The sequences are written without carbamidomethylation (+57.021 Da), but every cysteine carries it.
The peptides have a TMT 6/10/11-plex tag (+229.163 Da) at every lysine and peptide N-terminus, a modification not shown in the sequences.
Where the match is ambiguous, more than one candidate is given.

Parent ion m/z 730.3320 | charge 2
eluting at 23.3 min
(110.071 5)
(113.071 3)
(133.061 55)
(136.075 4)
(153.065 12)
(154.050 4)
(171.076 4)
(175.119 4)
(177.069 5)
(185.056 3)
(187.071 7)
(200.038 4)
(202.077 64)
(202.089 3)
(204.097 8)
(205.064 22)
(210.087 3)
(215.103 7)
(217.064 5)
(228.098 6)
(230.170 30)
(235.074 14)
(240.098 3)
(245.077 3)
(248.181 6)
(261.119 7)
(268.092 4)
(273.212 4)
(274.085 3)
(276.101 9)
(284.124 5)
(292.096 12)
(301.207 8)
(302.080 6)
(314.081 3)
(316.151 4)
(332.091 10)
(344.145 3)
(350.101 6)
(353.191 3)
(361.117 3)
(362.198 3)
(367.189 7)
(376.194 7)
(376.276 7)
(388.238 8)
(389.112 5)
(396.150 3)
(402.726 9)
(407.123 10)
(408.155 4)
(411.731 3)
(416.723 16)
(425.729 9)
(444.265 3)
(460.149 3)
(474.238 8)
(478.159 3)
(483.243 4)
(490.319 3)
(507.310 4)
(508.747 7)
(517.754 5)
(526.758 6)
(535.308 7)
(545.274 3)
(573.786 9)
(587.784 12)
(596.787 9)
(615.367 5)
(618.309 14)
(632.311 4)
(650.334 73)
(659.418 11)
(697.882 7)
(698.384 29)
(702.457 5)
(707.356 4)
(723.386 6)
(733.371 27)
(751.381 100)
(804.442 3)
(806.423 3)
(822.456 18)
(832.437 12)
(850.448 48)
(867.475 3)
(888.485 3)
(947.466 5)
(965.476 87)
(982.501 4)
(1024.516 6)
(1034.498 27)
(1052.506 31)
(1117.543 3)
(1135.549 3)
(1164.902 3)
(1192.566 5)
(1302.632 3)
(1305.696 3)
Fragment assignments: 133.061 y1; 204.097 y2; 261.119 y3; 408.155 y4; 301.207 b1; 388.238 b2; 535.308 b3; 650.334 b4; 751.381 b5; 850.448 b6; 965.476 b7; 1052.506 b8; 187.071 y2-NH3; 478.159 y5-NH3; 733.371 b5-H2O; 832.437 b6-H2O; 947.466 b7-H2O; 1034.498 b8-H2O; 1135.549 b9-CH4SO; 1192.566 b10-CH4SO; 273.212 a1; 507.310 a3; 723.386 a5; 822.456 a6; 1024.516 a8; 177.069 M(ox)G-CO internal; 205.064 M(ox)G internal; 215.103 VD internal; 217.064 SM(ox)-H2O internal; 235.074 SM(ox) internal; 274.085 SM(ox)G-H2O internal; 276.101 M(ox)GA internal; 292.096 SM(ox)G internal; 316.151 DTV internal; 332.091 DSM(ox)-H2O internal; 350.101 DSM(ox) internal; 407.123 DSM(ox)G internal; 230.170 cleaved tag
Peptide candidates:
1. ASFDTVDSM(ox)GAN	99%
Molecular formula: C57[13C]4H95N14[15N]O24S; Precursor error: -0.4 ppm; Share of listed intensity explained: 63%; Cleavage: one end was not made by the enzyme

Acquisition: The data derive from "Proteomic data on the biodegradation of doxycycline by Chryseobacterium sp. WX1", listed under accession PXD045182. Organism: Chryseobacterium sp. P567. Recorded for this sample: strain: WX1; material: cells; time: 24 h; medium: doxycycline degradation medium. Peptides were produced with trypsin as the protease. Instrument: Orbitrap Exploris 480; fragmentation: HCD.